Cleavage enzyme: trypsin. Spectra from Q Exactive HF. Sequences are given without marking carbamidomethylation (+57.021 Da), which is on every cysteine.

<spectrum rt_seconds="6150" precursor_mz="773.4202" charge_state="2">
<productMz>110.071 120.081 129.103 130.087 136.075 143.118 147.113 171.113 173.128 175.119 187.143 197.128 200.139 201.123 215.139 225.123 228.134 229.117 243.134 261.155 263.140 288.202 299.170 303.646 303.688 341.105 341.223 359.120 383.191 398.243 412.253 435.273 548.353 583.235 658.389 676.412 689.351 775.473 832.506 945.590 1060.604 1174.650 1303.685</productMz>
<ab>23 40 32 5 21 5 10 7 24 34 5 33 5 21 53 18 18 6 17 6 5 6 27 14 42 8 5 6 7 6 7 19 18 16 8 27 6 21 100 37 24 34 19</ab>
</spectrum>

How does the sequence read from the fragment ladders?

The precursor at m/z 773.4202 with charge 2+ has a neutral mass of 1544.826 Da.

The y series is read from the C-terminus and starts from water plus a proton (19.018):
y1 175.119: +156.101 = R
y2 288.202: +113.083 = L/I
y3 435.273: +147.071 = F
y4 548.353: +113.080 = L/I
y5 676.412: +128.059 = Q
y6 775.473: +99.061 = V
y7 832.506: +57.033 = G
y8 945.590: +113.084 = L/I
y9 1060.604: +115.014 = D
y10 1174.650: +114.046 = N
y11 1303.685: +129.035 = E
From the final y ion to the full peptide (MH+): 242.15 = a gap that could be K + N

Together the steps give [gap 242.15]ENDLGVQLFLR, with each open stretch written as its mass. L is written for L/I.

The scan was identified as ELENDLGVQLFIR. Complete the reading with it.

The gap of 242.15 is EL, calculated 242.127.
Its calculated mass is 1544.820 Da, and the precursor gives 1544.826.

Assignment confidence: near certain
Peak labels:
mz,ion
120.081,Imm-F
143.118,int. LG-CO
171.113,int. LG
175.119,y1
200.139,int. VQ-CO
201.123,int. DL-CO
215.139,a2
225.123,b2-H2O
228.134,int. VQ
229.117,int. DL
243.134,b2
288.202,y2
341.105,int. END-H2O
359.120,int. END
435.273,y3
548.353,y4
583.235,b5-H2O
676.412,y5
775.473,y6
832.506,y7
945.590,y8
1060.604,y9
1174.650,y10
1303.685,y11